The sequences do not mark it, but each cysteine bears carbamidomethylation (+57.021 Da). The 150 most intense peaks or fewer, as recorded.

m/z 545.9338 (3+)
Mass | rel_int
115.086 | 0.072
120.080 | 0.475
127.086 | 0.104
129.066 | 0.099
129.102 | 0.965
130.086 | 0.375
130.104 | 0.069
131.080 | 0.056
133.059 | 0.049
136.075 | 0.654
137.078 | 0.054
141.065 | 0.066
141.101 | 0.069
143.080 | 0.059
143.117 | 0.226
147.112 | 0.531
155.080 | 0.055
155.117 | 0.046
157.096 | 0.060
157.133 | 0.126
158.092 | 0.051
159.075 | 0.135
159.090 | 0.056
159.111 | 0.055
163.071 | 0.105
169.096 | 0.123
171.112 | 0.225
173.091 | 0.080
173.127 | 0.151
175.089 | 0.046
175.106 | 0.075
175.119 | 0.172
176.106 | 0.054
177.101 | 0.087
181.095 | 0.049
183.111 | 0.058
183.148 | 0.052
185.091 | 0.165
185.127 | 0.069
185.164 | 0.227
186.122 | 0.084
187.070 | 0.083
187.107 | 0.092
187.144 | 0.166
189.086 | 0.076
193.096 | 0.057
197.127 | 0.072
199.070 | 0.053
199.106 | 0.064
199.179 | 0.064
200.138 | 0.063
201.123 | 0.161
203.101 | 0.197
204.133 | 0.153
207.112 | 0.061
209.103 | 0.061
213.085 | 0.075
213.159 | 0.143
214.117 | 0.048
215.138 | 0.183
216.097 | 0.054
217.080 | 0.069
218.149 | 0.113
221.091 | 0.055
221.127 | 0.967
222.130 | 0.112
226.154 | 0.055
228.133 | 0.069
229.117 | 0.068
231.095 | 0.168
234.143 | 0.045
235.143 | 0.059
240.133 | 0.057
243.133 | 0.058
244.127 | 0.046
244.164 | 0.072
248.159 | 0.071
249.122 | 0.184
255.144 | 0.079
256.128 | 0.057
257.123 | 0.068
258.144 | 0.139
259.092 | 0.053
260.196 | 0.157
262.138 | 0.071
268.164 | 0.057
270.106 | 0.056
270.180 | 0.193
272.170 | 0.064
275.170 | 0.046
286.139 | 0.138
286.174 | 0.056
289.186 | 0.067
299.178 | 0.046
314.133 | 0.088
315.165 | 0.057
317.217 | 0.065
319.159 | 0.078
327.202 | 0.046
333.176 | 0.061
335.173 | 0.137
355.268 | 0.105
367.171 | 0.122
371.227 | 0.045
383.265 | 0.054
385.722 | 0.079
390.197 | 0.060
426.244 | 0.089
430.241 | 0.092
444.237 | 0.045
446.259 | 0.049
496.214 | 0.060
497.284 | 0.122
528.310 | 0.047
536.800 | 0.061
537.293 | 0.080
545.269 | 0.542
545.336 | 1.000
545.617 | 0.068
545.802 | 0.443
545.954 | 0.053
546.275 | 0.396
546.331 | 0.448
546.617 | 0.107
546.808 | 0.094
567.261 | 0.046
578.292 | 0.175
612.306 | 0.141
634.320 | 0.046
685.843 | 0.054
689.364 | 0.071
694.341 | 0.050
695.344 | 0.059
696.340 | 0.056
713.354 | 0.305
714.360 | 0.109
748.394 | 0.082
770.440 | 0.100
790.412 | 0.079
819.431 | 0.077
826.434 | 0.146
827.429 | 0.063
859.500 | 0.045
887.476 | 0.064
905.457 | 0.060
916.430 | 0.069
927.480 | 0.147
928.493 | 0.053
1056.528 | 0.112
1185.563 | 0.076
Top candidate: TFTTQ(+0.98)ETLTN(+0.98)AHAAK
Est. probability: 0.95
Mods: deamidation on Q5 and deamidation on N10; Calculated mass: 1634.7788 Da; Share of listed intensity explained: 29%; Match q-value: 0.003; Residues whose order the peaks leave open: T1-F2
Ion assignments:
* 147.112 = y1
* 218.149 = y2
* 289.186 = y3
* 426.244 = y4
* 497.284 = y5
* 612.306 = y6
* 713.354 = y7
* 826.434 = y8
* 927.480 = y9
* 1056.528 = y10
* 1185.563 = y11
* 694.341 = y13²⁺
* 249.122 = b2
* 129.102 = y1-H2O
* 130.086 = y1-NH3
* 200.138 = y2-H2O
* 201.123 = y2-NH3
* 695.344 = y7-H2O
* 221.127 = a2
* 120.080 = imm(F)
* 130.104 = y1-H2O isotope
* 222.130 = a2 isotope
* 714.360 = y7 isotope

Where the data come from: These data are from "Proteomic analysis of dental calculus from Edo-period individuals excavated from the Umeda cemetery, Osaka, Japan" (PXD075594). Protein digestion was performed with trypsin. Recorded with HCD fragmentation (instrument: Q Exactive Plus).